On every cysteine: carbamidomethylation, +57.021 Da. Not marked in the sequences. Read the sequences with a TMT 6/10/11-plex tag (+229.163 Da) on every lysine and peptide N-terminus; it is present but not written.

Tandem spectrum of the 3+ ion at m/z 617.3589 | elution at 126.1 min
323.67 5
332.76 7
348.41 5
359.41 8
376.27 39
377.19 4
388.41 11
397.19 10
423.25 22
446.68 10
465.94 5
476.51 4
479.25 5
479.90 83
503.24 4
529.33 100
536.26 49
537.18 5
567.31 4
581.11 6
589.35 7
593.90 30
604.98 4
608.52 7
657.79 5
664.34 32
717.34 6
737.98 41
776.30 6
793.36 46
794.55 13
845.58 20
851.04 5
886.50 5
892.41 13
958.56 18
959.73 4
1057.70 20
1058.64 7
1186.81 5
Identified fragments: 376.27 -> y1 | 536.26 -> y2 | 664.34 -> y3 | 332.76 -> y3²⁺ | 793.36 -> y4 | 397.19 -> y4²⁺ | 892.41 -> y5 | 446.68 -> y5²⁺ | 503.24 -> y6²⁺ | 567.31 -> y7²⁺ | 589.35 -> b3 | 717.34 -> b4 | 845.58 -> b5 | 423.25 -> b5²⁺ | 958.56 -> b6 | 479.90 -> b6²⁺ | 1057.70 -> b7 | 529.33 -> b7²⁺ | 1186.81 -> b8 | 593.90 -> b8²⁺ | 657.79 -> b9²⁺ | 776.30 -> y4-NH3 | 537.18 -> y2 isotope | 794.55 -> y4 isotope | 959.73 -> b6 isotope | 1058.64 -> b7 isotope
Rank 1: FVLQQLVEQCK, confident, 99%
Modified residues: only the fixed ones; Cleavages seen: 8 of 10; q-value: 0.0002; Order not fixed by the main ion series: F1-L3

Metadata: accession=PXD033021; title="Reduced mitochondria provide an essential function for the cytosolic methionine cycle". Biological source: Paratrimastix pyriformis. Sample details: material: cells; tmt channels: differential centrifugation subcellular fractions (LOPIT). Proteins were subjected to digestion with trypsin. Recorded with CID fragmentation (instrument: Orbitrap Fusion). Low-resolution MS/MS; allow 0.5 m/z on fragment masses.